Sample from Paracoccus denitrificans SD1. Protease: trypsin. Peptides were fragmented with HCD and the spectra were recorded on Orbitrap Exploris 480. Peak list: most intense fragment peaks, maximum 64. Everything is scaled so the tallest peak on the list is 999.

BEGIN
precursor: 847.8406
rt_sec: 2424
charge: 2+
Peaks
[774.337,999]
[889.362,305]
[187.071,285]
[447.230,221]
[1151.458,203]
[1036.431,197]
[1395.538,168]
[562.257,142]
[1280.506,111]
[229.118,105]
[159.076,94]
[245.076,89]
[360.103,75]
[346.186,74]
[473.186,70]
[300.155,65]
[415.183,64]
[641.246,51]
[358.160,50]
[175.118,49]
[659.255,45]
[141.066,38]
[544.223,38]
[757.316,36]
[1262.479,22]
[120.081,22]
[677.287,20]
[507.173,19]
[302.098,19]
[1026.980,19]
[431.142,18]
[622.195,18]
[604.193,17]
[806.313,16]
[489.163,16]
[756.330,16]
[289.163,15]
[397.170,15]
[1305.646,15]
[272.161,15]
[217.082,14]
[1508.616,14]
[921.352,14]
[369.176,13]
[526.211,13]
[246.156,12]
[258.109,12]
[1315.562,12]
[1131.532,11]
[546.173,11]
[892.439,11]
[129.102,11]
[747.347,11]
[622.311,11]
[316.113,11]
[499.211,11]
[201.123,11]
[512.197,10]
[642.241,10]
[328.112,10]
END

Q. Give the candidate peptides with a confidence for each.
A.
#1 GELDEDFDPDDTGNR (confidence 99%)

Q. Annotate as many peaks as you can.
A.
774.34 → y7
889.36 → y8
187.07 → b2
447.23 → y4
1151.46 → y10
1036.43 → y9
1395.54 → y12
562.26 → y5
1280.51 → y11
229.12 → internal LD
159.08 → a2
245.08 → internal DE
360.10 → internal DED
346.19 → y3
473.19 → internal LDED
300.16 → b3
415.18 → b4
641.25 → b6-H2O
358.16 → internal ELD
175.12 → y1
659.26 → b6
544.22 → b5
757.32 → y7-NH3
1262.48 → y11-H2O
120.08 → immonium F
677.29 → y6
507.17 → internal DEDF
806.31 → b7
756.33 → y7-H2O
289.16 → y2
397.17 → b4-H2O
272.16 → a3
217.08 → internal DT
1508.62 → y13
921.35 → b8
526.21 → b5-H2O
201.12 → internal LD-CO
328.11 → internal DPD

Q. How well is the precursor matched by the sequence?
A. The calculated m/z comes out at 847.8425, for an error of -2.2 ppm.

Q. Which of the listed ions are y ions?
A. y1, y2, y3, y4, y5, y6, y7, y8, y9, y10, y11, y12 and y13.